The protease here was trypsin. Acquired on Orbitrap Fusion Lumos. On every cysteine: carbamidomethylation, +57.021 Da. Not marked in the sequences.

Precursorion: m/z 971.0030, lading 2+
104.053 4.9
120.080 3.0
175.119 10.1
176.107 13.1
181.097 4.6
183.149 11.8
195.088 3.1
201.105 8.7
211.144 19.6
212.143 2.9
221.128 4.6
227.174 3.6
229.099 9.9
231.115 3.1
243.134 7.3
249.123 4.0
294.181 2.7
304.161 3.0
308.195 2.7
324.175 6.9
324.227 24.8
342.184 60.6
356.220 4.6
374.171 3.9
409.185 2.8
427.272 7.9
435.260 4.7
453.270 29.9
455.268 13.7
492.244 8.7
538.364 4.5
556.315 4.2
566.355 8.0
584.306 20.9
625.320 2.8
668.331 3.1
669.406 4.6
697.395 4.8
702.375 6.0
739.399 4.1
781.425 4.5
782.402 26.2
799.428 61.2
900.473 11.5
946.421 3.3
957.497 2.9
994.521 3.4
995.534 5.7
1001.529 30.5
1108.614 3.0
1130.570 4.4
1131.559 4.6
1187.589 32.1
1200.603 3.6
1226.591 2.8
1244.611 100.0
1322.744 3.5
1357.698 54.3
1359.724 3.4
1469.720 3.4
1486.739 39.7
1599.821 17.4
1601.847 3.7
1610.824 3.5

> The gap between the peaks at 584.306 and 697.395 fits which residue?
The match is leucine or isoleucine (L/I): gap 113.089, residue mass 113.084.

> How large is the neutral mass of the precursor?
1939.991 Da, which is the difference m/z − 1.00728 multiplied by 2.

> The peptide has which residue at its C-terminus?
Arginine [R].

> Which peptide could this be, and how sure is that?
{"MPLLELGGETTPPLSTER": "confident, 99%"}

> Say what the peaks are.
175.12 y1
304.16 y2
492.24 y4
702.38 y6
799.43 y7
900.47 y8
1001.53 y9
1130.57 y10
1187.59 y11
1244.61 y12
1357.70 y13
1486.74 y14
1599.82 y15
229.10 b2
342.18 b3
455.27 b4
584.31 b5
697.40 b6
781.43 y7-H2O
782.40 y7-NH3
1226.59 y12-H2O
1469.72 y14-NH3
324.18 b3-H2O
201.11 a2
427.27 a4
556.32 a5
183.15 int. PL-CO
211.14 int. PL
227.17 int. LL
243.13 int. LE
308.20 int. PPL
324.23 int. PLL
356.22 int. LLE
453.27 int. PLLE
566.36 int. PLLEL
625.32 int. PPLSTE
104.05 imm. M

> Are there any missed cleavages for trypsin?
None.

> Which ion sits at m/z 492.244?
The ion at m/z 492.244 is y4, corresponding to the last 4 residues (STER), charge 1+.

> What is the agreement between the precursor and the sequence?
m/z calculated: 971.0035. Resulting error: -0.5 ppm.

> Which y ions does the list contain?
y1, y2, y4, y6, y7, y8, y9, y10, y11, y12, y13, y14 and y15.